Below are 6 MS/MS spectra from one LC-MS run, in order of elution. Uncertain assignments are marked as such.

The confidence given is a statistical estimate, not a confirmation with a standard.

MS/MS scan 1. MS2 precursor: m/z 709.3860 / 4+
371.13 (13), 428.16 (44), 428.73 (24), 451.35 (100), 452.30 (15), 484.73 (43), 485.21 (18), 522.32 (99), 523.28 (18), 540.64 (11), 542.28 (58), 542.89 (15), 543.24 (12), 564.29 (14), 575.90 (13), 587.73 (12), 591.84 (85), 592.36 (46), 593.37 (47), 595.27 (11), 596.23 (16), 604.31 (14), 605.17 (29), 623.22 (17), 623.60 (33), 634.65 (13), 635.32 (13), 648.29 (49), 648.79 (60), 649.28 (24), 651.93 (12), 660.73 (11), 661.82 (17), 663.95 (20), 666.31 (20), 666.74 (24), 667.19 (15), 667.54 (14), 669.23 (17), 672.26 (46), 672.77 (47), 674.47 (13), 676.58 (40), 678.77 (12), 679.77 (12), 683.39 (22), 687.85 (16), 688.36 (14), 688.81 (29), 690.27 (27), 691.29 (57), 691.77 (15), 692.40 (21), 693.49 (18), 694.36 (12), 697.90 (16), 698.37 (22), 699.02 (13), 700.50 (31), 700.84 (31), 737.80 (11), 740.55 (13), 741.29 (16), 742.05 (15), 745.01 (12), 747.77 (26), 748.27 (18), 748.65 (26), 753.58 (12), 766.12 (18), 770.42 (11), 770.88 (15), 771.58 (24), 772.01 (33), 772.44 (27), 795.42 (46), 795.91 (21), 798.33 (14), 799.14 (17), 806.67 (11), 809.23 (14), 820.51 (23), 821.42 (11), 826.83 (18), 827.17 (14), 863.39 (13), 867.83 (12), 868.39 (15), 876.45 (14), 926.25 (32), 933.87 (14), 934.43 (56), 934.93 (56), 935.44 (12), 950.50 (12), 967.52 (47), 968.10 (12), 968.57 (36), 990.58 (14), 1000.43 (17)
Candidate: (tmtpro)-LGEHN(deam)IEVLEGNEQFINAAK(tmtpro) - less likely, 35%; else (tmtpro)-LGEHNIEVLEGN(deam)EQFINAAK(tmtpro) - less likely, 20%; else (tmtpro)-LGEHNIEVLEGNEQ(deam)FINAAK(tmtpro) - less likely, 15%; else (tmtpro)-LGEHNIEVLEGNEQFINAAK(tmtpro) as its M+1 isotope - less likely, 15%; else other - less likely, 15%
Measured neutral mass: 2833.515 Da
Ion assignments (first sequence):
y1	451.35
y2	522.32
b14^2	934.93
y3	593.37
y6	967.52
y5	820.51
y10^2	698.37
y2 isotope	523.28
b4	741.29
y1 isotope	452.30
b3	604.31
y5 isotope	821.42

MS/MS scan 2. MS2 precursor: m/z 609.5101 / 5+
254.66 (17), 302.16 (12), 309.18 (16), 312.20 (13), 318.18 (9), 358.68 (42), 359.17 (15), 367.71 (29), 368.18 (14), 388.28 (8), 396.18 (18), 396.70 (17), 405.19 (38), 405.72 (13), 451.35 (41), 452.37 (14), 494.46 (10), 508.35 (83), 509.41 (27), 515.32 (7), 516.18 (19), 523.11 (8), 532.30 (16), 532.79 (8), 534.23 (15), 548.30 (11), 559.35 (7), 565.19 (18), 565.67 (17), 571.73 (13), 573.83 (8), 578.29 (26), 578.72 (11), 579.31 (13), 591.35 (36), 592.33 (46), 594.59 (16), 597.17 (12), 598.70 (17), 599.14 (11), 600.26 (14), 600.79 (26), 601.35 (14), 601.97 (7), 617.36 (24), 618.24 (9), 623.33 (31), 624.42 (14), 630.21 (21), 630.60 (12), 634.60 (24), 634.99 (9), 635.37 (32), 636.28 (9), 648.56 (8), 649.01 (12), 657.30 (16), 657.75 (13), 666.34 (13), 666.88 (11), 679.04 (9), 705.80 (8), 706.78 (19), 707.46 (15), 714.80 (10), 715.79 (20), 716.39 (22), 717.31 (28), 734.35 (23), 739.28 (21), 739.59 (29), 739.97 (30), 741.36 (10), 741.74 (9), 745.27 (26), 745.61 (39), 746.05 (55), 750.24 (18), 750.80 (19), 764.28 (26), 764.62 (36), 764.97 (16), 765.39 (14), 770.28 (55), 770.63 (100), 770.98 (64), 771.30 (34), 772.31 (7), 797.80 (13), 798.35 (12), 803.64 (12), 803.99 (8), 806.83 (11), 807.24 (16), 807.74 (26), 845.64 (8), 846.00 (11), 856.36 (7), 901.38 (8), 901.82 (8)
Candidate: (tmtpro)-TQTVC(cam)NFTDGALVQHQEWDGK(tmtpro) as its M+1 isotope - almost certain, 99%
Theoretical neutral mass: 3041.5162 Da; Bonds covered: 10 of 20; Measured neutral mass: 3042.514 Da (M+1 peak); Residues the ladder does not order: T1-Q2, C5-G10, L12-V13, Q14-E17
Ion assignments:
y17^3	770.63
y2	508.35
y1	451.35
y4^2	405.19
b3	635.37
y3	623.33
y2 isotope	509.41
b4	734.35
b2	534.23
y3 isotope	624.42
y1 isotope	452.37
b10^2	714.80
b3 isotope	636.28
b13^2	856.36
y10^3	515.32

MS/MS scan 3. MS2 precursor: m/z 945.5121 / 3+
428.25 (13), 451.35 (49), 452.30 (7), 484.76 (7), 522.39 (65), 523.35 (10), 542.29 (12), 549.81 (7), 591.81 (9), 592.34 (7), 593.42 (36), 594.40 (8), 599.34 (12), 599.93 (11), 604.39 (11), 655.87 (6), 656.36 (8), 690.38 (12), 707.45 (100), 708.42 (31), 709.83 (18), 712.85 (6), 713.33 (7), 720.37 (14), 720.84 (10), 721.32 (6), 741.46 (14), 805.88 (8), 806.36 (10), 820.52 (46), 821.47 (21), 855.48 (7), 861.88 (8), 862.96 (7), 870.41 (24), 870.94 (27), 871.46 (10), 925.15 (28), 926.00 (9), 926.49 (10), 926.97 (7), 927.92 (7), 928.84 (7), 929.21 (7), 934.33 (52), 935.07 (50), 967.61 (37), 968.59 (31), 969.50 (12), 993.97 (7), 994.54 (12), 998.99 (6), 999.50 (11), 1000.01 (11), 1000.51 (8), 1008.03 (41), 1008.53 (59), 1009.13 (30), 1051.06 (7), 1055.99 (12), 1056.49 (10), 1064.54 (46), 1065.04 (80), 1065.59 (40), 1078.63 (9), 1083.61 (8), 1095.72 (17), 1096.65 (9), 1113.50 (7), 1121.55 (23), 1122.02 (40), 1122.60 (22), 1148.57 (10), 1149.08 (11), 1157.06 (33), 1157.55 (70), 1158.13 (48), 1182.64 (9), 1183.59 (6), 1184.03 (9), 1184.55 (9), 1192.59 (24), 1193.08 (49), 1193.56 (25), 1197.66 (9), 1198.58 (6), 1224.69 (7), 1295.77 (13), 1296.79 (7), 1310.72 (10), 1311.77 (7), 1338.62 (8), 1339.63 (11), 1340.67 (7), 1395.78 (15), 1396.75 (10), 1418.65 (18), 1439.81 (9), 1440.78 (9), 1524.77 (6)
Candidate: (tmtpro)-LGEHN(deam)IEVLEGNEQFINAAK(tmtpro) - more likely than not, 80%; else other - less likely, 20%
Measured neutral mass: 2833.514 Da
Ion assignments:
y4	707.45
b16^2	1065.04
b18^2	1157.55
y2	522.39
b14^2	934.33
y1	451.35
b19^2	1193.08
y5	820.52
b15^2	1008.03
b17^2	1122.02
y6	967.61
y3	593.42
y4 isotope	708.42
b13^2	870.94
y5 isotope	821.47
y7	1095.72
y10	1395.78
b4	741.46
b10^2	720.37
b8^2	599.34
b3	604.39
y10 isotope	1396.75
y2 isotope	523.35
b9	1310.72
b10	1439.81
y7 isotope	1096.65
y7-NH3	1078.63
b8	1197.66
b10 isotope	1440.78
y3 isotope	594.40
y9	1338.62
b12^2	805.88
y1 isotope	452.30
b9 isotope	1311.77
b7^2	549.81
y8	1224.69
b9^2	655.87
b15-H2O^2	998.99
y11	1524.77
b8 isotope	1198.58

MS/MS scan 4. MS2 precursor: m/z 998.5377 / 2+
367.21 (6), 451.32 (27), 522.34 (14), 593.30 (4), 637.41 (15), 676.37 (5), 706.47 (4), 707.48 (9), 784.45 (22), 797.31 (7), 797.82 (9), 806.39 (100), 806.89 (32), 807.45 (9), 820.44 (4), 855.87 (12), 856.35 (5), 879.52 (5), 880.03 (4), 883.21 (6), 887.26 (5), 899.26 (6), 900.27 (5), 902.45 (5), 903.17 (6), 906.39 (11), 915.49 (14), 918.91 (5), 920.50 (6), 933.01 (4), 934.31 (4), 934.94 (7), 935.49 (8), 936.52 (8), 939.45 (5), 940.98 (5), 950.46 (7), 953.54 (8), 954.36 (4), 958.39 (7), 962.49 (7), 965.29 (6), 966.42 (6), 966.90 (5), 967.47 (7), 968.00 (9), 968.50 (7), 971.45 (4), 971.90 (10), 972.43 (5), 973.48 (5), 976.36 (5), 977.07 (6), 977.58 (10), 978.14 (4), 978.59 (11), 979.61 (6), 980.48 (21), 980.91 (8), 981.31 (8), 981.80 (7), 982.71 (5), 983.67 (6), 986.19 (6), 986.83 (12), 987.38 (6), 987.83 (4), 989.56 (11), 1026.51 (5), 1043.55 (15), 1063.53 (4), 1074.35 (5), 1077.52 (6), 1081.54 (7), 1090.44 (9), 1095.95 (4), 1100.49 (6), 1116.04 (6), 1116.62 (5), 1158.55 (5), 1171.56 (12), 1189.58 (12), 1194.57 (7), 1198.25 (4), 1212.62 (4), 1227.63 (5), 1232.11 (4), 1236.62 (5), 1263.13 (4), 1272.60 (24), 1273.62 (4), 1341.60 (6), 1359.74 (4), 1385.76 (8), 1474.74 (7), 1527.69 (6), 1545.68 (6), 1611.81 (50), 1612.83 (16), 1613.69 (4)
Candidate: ALTVPELTQQMFDAK(tmtpro) - almost certain, 99%
Theoretical neutral mass: 1995.0672 Da; Bonds covered: 12 of 14; Measured neutral mass: 1995.061 Da; Residues the ladder does not order: A1-L2, P5-E6
Ion assignments:
y11^2	806.39
y11	1611.81
y1	451.32
y8	1272.60
y4	784.45
y11 isotope	1612.83
y3	637.41
y6	1043.55
y2	522.34
y5	915.49
y7	1171.56
y12^2	855.87
y13^2	906.39
prec-H2O^2	989.56
y9	1385.76
b9-NH3	936.52
b9-H2O	935.49
b9	953.54
b13	1474.74
b11-H2O	1194.57
b10	1081.54
b14-H2O	1527.69
b12-H2O	1341.60
b4-H2O	367.21
b14	1545.68
y6-NH3	1026.51
b10-H2O	1063.53
b7-H2O	706.47
y8 isotope	1273.62
b6-H2O	593.30
b9 isotope	954.36
b11	1212.62
b12	1359.74

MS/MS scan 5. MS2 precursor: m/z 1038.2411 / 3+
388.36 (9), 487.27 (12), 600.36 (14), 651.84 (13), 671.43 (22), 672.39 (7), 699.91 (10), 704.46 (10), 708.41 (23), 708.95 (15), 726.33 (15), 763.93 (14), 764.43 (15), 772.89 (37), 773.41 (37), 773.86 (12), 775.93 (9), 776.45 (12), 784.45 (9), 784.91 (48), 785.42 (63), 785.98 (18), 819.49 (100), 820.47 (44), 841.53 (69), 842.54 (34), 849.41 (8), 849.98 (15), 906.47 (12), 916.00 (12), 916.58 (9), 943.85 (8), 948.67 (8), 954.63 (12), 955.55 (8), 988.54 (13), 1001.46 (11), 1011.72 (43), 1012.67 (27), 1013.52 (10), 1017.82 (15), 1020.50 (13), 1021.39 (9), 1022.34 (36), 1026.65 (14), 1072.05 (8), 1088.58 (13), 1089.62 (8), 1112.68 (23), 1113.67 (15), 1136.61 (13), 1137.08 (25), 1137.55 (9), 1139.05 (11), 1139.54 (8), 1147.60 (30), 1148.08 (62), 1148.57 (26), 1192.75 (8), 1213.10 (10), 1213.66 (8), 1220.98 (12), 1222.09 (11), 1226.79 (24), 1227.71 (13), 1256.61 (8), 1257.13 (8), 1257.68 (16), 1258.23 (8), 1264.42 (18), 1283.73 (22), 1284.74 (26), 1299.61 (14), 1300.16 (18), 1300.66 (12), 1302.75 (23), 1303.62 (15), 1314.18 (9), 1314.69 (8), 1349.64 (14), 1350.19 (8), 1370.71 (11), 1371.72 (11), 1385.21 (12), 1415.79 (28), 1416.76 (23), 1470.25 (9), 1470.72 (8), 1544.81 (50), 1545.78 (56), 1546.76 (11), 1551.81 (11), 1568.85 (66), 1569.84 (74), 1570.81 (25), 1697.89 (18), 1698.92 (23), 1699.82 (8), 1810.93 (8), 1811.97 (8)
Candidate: DGTLK(tmtpro)PGDTIIEPTSGNTGIGLALAAAVR - almost certain, 99%
Theoretical neutral mass: 3111.7100 Da; Bonds covered: 19 of 28; Measured neutral mass: 3111.701 Da; Residues the ladder does not order: D1-G2, T3-K5, G7-D8, T9-I10, P13-T14, A27-R29
Ion assignments:
b5	819.49
y17 isotope	1569.84
y9	841.53
y17	1568.85
y17^2	785.42
y24^2	1148.08
b12 isotope	1545.78
b12	1544.81
b5 isotope	820.47
y11	1011.72
b12^2	772.89
y9 isotope	842.54
b11	1415.79
y11 isotope	1012.67
b10-H2O	1284.74
b20^2	1137.08
y13	1226.79
y18 isotope	1698.92
b11 isotope	1416.76
b11^2	708.41
y12	1112.68
b10	1302.75
y14	1283.73
y7	671.43
y18	1697.89
y12 isotope	1113.67
b10 isotope	1303.62
y6	600.36
y13 isotope	1227.71
b10^2	651.84
b8	1088.58
y5	487.27
y19^2 or b15-H2O^2	906.47
b26^2	1385.21
y10	954.63
y17-NH3	1551.81
y15	1370.71
y15 isotope	1371.72
b6	916.58
b24^2	1314.18
y8	784.45
y19 isotope	1811.97
y27^2	1470.72
y18^2	849.41
y19	1810.93
b19-NH3^2	1072.05
b8 isotope	1089.62
b16^2	943.85
b23^2	1257.13
y7 isotope	672.39

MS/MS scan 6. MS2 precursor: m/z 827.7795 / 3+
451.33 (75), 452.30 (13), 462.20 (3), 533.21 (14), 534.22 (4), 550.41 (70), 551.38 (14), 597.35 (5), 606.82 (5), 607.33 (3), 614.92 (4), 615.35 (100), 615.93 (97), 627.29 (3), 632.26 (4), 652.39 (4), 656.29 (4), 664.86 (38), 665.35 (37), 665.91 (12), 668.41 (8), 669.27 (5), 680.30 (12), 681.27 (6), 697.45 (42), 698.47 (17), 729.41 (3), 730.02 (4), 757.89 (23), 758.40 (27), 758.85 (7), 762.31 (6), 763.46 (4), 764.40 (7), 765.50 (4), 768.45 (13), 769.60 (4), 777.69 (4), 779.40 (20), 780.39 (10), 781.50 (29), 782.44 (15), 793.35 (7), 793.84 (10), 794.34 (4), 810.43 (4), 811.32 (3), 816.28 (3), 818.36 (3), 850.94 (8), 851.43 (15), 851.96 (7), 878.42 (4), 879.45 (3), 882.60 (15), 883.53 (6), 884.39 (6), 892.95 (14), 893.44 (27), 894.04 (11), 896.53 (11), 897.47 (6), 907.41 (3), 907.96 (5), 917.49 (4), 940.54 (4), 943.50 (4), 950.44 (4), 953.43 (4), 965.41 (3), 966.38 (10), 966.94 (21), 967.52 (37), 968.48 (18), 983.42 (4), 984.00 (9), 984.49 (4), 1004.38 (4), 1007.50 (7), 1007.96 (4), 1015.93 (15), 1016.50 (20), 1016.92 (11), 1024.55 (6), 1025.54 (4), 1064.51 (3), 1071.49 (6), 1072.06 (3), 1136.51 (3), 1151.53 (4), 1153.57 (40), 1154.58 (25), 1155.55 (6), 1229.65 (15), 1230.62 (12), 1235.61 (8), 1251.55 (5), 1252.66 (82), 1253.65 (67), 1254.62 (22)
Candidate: NIIQQAIDAGEVPSYNAFVK(tmtpro) - almost certain, 99%
Theoretical neutral mass: 2480.3236 Da; Bonds covered: 13 of 19; Measured neutral mass: 2480.317 Da; Residues the ladder does not order: N1-Q5, P13-Y15
Ion assignments:
y8^2	615.35
b12	1252.66
y1	451.33
y2	550.41
b12 isotope	1253.65
y3	697.45
b11	1153.57
y9^2	664.86
b9	967.52
b7	781.50
b17^2	893.44
y11^2	758.40
b11 isotope	1154.58
b18^2	966.94
b19^2	1016.50
b9 isotope	968.48
y3 isotope	698.47
y8	1229.65
y13^2	851.43
b7 isotope	782.44
y5	882.60
y2 isotope	551.38
y4	768.45
y8 isotope	1230.62
b8	896.53
y12^2	793.84
b6	668.41
b7-NH3	764.40
y5 isotope	883.53
b8 isotope	897.47
b10	1024.55
b5	597.35
y4 isotope	769.60
b10 isotope	1025.54
b7-NH3 isotope	765.50
y10^2	729.41

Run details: The sample analysed here came from Homo sapiens. Sample details: strain: Ramos; material: cells; extract: streptavidin enrichment of probe-labelled proteins (protein-directed ABPP); method: TMT multiplex, MS3, Orbitrap; multiplexed conditions: DMSO or competitors FWG-1A, FWG-1B, FWG-2A, FWG-2B (50 µM, 3 h) followed by alkyne probes FWG-3A, FWG-3B, FWG-4A, FWG-4B (10 µM, 1 h); fraction: 07. Cleavage enzyme: trypsin. For these spectra the fragmentation method was CID. Expect fragment mass errors of up to 0.5 m/z.